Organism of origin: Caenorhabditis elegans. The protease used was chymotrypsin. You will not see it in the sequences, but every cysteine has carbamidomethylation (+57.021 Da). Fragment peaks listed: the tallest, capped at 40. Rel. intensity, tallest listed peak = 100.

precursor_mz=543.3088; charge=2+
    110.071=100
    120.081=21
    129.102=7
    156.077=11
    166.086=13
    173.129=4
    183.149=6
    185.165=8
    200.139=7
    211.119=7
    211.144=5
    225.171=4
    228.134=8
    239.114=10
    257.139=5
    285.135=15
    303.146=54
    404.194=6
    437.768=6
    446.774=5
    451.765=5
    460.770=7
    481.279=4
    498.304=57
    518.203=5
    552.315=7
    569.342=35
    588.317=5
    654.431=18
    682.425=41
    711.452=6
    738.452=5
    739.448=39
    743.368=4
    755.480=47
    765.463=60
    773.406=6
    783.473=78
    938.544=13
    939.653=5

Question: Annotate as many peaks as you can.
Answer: 166.09 y1; 303.15 y2; 404.19 y3; 588.32 y5; 498.30 b4; 569.34 b5; 682.43 b6; 783.47 b7; 460.77 b8^2; 285.14 y2-18; 481.28 b4-17; 552.32 b5-17; 765.46 b7-18; 451.77 b8-18^2; 654.43 a6; 755.48 a7; 211.12 int. TH-28; 239.11 int. TH; 110.07 Imm-H; 120.08 Imm-F

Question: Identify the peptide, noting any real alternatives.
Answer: RLIDALTHF
ID confidence: secure, 99%

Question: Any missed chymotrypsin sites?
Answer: missed=2; after L2 and L6.

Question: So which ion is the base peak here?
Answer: Assignment for m/z 110.071: Imm-H, i.e. the immonium ion of histidine.